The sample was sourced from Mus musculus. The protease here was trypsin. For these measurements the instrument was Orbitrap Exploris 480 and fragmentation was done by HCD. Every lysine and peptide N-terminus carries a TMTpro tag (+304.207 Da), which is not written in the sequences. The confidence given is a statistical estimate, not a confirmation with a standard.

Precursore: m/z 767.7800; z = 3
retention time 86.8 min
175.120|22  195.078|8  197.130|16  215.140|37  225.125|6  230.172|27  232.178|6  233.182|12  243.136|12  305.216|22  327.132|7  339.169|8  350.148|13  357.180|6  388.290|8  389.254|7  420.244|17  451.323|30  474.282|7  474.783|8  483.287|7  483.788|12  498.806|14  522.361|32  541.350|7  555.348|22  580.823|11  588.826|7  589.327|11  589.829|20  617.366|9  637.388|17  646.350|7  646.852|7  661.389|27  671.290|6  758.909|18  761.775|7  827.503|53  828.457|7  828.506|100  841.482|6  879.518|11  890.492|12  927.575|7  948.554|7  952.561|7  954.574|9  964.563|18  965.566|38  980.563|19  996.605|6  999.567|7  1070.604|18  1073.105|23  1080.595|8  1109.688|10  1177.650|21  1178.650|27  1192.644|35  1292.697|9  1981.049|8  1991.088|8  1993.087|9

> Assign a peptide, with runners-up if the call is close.
DSGKLPDTLEDAK
Confidence: 99%

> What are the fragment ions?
{"y8": 1192.644, "y2": 522.361, "y1": 451.323, "b7++": 661.389, "b5++": 555.348, "cleaved tag": 305.216, "y6": 980.563, "y3": 637.388, "b1": 420.244, "b4++": 498.806, "b11++": 890.492, "y5": 879.518, "b5": 1109.688, "precursor-H2O+++": 761.775, "int PDTLED": 671.290, "b4": 996.605}

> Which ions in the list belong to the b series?
b1, b4, b5, b7 and b11.

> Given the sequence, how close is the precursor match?
Referenced to the computed m/z of 767.7755, the error is +5.9 ppm.